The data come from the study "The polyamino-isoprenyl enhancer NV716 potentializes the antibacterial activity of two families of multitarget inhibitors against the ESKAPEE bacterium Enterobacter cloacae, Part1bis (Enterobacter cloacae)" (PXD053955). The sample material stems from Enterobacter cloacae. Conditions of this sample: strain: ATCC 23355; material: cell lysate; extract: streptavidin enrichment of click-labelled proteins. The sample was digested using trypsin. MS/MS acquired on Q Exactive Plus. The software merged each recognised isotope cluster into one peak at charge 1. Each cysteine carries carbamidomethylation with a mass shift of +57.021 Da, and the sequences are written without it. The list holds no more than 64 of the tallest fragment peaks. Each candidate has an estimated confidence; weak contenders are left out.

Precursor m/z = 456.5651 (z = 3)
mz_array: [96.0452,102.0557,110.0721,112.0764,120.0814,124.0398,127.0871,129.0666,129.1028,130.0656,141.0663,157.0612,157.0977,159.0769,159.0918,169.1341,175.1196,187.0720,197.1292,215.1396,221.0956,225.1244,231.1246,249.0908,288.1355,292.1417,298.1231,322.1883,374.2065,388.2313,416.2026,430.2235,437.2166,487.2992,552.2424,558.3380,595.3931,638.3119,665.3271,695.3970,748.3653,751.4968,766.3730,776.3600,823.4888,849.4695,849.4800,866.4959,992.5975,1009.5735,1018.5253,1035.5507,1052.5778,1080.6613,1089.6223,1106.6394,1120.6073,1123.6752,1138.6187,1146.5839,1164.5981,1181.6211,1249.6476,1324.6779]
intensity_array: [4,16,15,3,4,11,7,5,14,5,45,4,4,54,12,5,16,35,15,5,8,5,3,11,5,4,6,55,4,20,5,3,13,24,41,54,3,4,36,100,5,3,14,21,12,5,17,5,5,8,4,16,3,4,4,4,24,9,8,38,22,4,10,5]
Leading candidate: GEEWK[Carbamyl]HAVNVR (high, 90%)
Mods: carbamylation on K5
Formula: C59H90N20O18
Share of listed intensity explained: 43%
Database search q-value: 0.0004
Source protein: Formate acetyltransferase (pflB, A0A7H8UCN3)
Taxon: Enterobacter cloacae
Neutral mass: 1366.673 Da
Stretches of unproven order: G1-E2, N9-V10
Annotation: E immonium 102.0557, H immonium 110.0721, a2 159.0769, W immonium 159.0918, y1 175.1196, b2 187.0720, y3 388.2313, y4 487.2992, y5 558.3380, y6 695.3970, y7-NH3 849.4695, y7 866.4959, y8-NH3 1035.5507, y8 1052.5778, y9-NH3 1164.5981, y9 1181.6211